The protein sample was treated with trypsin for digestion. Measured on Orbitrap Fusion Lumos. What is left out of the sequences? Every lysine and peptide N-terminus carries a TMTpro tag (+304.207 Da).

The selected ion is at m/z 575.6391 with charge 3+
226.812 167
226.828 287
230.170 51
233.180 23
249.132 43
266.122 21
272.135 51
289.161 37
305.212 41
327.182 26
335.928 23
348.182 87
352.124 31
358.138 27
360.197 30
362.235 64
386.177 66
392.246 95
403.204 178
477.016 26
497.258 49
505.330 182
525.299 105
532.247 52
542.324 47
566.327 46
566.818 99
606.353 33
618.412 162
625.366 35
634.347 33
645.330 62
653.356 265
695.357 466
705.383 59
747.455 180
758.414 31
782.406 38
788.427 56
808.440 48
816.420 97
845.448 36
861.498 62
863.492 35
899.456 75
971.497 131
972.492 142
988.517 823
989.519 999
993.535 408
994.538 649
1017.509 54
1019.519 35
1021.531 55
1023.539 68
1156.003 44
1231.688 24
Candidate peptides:
* GYQYTIPTHQGR [0.99]
Modified residues: only the fixed ones; Precursor error: -0.7 ppm; Intensity explained: 20%; Precursor neutral mass: 1723.895 Da; Peptide ends: one end was not made by the enzyme; Stretches of unproven order: P7-T8, Q10-R12
Fragment ions: y3 +QGR = 360.197; y4 +H = 497.258; y4++ = 249.132; y6 +PT = 695.357; y6++ = 348.182; y7 +I = 808.440; b1 +G = 362.235; b2 +Y = 525.299; b3 +Q = 653.356; b4 +Y = 816.420; b5-H2O = 899.456; a3 = 625.366; a4 = 788.427; intact tag = 305.212